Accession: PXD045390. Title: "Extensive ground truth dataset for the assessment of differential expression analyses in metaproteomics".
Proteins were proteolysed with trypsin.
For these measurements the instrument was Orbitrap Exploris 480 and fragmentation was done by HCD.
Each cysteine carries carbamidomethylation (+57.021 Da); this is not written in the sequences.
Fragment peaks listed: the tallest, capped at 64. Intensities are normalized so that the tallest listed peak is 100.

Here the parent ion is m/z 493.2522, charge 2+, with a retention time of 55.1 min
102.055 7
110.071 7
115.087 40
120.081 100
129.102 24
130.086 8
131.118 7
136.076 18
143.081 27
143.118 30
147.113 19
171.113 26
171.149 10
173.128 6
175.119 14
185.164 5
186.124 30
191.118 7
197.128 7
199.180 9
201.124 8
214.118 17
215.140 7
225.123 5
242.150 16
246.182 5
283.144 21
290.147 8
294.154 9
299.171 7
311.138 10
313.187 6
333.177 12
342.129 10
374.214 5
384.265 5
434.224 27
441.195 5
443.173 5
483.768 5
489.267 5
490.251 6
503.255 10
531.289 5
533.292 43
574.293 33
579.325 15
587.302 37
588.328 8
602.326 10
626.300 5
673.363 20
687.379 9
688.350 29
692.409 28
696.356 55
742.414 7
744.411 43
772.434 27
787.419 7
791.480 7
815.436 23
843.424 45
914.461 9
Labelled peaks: [(102.055, "Imm-E"), (115.087, "a2"), (120.081, "Imm-F"), (129.102, "y1-H2O"), (130.086, "y1-NH3"), (136.076, "Imm-Y"), (143.081, "b2"), (147.113, "y1"), (290.147, "b3"), (333.177, "y3"), (434.224, "y4"), (533.292, "y5"), (696.356, "y6"), (843.424, "y7"), (914.461, "y8")]
Candidates:
1. AAFYVTGEK, probability 99%
Modified residues: none; Chemical formula: C46H68N10O14; Theoretical neutral mass: 984.4916 Da; Precursor error: -1.8 ppm; Order taken from the database: G7-E8
Apparently also in the isolation window: KHVVDIVTPDEVK (3+), giving y2 246.182, y4 490.251, b5 579.325, y5 587.302, y6 688.350, b6 692.409, y7 787.419, b7 791.480